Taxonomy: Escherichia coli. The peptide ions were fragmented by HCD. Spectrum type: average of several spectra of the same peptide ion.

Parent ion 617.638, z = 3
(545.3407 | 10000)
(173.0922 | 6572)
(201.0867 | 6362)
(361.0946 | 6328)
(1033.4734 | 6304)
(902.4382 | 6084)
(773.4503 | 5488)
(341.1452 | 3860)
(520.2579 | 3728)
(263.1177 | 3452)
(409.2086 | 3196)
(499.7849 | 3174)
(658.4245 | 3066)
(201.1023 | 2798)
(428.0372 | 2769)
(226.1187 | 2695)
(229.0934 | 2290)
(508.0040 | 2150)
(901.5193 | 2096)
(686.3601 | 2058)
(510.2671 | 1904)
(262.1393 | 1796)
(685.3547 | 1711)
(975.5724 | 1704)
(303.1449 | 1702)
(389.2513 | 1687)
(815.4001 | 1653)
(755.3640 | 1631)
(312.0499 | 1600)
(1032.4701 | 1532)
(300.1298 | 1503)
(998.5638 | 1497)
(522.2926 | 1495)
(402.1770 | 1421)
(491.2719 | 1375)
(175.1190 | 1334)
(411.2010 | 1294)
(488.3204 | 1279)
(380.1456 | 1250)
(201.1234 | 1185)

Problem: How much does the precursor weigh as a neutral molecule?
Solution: M = (m/z − 1.00728) × 3 = 1849.892 Da.

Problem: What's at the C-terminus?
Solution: The residue is arginine (R).

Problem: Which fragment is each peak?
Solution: 175.12 is y1 | 229.09 is b2 | 341.15 is int PQD | 389.25 is y3 | 411.20 is b4-H2O | 488.32 is y4 | 491.27 is y9-NH3²⁺ | 499.78 is y9²⁺ | 510.27 is b5-H2O | 545.34 is y5 | 658.42 is y6 | 755.36 is y14²⁺ | 773.45 is y7 | 901.52 is y8 | 998.56 is y9

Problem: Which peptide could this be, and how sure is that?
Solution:
  NNLSVSAS(ph)PQDIGVLTR [highly likely]
  NNLS(ph)VSASPQDIGVLTR [less likely]
  NNLSVS(ph)ASPQDIGVLTR [less likely]

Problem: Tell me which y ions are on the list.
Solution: y1, y3, y4, y5, y6, y7, y8, y9 and y14.

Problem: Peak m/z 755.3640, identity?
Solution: That's y14²⁺ at m/z 755.3640, in other words the last 14 residues (SVSASPQDIGVLTR), charge 2+.

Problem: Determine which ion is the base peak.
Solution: What appears at m/z 545.3407 is y5, namely the last 5 residues (GVLTR), charge 1+.

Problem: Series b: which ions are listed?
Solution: b2.